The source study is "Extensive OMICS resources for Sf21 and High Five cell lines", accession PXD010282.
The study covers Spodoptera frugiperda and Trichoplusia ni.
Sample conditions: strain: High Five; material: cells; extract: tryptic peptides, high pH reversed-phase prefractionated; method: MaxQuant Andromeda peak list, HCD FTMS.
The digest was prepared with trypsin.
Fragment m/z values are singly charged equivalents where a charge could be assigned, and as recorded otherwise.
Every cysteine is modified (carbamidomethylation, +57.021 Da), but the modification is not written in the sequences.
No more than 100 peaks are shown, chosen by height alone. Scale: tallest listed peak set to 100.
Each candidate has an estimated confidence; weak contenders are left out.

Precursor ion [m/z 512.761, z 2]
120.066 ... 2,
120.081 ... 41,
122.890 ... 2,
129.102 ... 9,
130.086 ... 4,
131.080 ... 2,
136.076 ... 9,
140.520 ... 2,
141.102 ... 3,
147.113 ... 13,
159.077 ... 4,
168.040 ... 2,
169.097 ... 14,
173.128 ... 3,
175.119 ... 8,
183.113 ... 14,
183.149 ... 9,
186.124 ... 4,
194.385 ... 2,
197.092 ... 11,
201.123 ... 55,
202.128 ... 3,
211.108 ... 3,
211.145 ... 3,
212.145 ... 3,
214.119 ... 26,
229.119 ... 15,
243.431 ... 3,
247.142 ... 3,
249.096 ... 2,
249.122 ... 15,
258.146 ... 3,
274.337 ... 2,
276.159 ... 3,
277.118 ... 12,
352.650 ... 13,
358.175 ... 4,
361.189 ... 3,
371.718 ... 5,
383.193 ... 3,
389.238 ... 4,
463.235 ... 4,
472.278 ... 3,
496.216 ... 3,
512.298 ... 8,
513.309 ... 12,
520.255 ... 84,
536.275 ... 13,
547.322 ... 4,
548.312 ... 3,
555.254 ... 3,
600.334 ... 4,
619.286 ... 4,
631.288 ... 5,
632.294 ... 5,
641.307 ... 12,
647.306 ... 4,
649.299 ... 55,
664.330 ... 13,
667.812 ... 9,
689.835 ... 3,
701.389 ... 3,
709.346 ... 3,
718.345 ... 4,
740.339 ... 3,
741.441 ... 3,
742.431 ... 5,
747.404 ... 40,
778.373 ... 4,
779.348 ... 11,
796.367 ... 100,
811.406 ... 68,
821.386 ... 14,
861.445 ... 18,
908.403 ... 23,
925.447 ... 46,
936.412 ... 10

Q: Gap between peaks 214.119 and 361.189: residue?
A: A gap of 147.070 fits phenylalanine (F), residue mass 147.068.

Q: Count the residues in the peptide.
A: It contains 8 residues.

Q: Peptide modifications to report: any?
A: Yes, oxidation on M5.

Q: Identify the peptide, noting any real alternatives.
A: VNFQM[Oxidation]LEK 0.99

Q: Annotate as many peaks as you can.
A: 147.113 is y_1; 276.159 is y_2; 389.238 is y_3; 536.275 is y_4; 664.330 is y_5; 811.406 is y_6; 925.447 is y_7; 463.235 is y_7^2; 214.119 is b_2; 361.189 is b_3; 129.102 is y_1-H2O; 130.086 is y_1-NH3; 258.146 is y_2-H2O; 472.278 is y_4-CH4SO; 600.334 is y_5-CH4SO; 647.306 is y_5-NH3; 747.404 is y_6-CH4SO; 861.445 is y_7-CH4SO; 908.403 is y_7-NH3; 197.092 is b_2-NH3; 186.124 is a_2; 120.081 is imm F

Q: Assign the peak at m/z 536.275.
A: The annotation at m/z 536.275 is y_4, which stands for the last 4 residues (MLEK), charge 1+.

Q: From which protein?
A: 5'-3' exoribonuclease (LOC113504793, A0A7E5WQL7, Trichoplusia ni), residues 426 to 433.

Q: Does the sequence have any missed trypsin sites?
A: It has none.